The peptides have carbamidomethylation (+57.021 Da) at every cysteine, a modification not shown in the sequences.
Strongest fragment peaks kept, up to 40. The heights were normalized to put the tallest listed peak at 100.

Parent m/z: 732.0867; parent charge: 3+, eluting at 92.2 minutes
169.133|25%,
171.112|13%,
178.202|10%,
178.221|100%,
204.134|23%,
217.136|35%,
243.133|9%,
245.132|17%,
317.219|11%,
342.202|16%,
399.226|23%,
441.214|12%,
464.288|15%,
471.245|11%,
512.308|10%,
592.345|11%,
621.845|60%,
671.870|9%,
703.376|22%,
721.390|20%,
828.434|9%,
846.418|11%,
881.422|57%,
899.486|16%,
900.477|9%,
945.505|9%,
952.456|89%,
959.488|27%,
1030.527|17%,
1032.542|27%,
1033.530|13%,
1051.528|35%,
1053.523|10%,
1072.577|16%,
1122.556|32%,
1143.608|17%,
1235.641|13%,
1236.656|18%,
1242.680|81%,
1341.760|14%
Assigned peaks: b2 = 171.112; int LDI = 342.202; b4 = 399.226; int DILE = 471.245; b5 = 512.308; y10++ = 621.845; y6 = 703.376; y7 = 945.505; y8 = 1032.542; y10 = 1242.680; y11 = 1341.760
Candidate sequences:
1. LGLDILEVVPISK[GG]SEALQR [0.90]
Modified residues: a diglycine remnant of ubiquitin on K13; Precursor error: +0.6 ppm; Share of listed intensity explained: 29%; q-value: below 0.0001; From protein: Probable ATP-dependent RNA helicase DHX40 (DHX40, Q8IX18); Position in protein: 375-393; Organism: Homo sapiens; Observed mass: 2193.238 Da

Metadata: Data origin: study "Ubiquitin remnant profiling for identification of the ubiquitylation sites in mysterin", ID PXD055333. Origin (species): Homo sapiens. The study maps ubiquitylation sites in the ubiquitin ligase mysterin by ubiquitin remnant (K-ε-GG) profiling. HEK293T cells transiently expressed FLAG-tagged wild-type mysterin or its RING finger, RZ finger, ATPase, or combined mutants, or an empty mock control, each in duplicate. Sample conditions: strain: HEK293T; material: cells; genotype: mysterin wild type overexpression; extract: K-ε-GG ubiquitin remnant peptide enrichment. The enzyme used for digestion was trypsin. Fragment spectra were generated by HCD and measured on Orbitrap Fusion Lumos.